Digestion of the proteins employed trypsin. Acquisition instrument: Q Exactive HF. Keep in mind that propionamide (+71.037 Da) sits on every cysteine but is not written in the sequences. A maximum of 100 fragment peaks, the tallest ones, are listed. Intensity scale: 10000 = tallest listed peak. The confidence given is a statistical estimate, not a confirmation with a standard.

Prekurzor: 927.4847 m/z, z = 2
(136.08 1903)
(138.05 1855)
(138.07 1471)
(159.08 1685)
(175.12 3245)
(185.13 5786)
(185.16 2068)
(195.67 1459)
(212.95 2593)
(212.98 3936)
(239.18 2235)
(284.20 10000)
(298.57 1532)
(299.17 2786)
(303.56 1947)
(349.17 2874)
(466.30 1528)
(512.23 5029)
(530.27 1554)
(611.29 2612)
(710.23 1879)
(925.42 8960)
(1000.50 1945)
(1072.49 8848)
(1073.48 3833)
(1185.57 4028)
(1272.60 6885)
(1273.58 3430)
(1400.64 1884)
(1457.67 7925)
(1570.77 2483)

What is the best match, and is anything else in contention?
IAVIGQSLFGQEVYCR
Reliability: 99%
Could also be: none found

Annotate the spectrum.
y1 (175.12), y2 (349.17), y3 (512.23), y4 (611.29), y7 (925.42), y8 (1072.49), y9 (1185.57), y10 (1272.60), y12 (1457.67), y13 (1570.77), b2 (185.13), b3 (284.20), internal IGQ (299.17), immonium Y (136.08)

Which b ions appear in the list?
b2 and b3.

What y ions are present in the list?
y1, y2, y3, y4, y7, y8, y9, y10, y12 and y13.

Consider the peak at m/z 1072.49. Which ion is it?
The m/z 1072.49 peak is y8, meaning the last 8 residues (FGQEVYCR), charge 1+.

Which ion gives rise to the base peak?
That peak, m/z 284.20, is b3: the first 3 residues (IAV), charge 1+.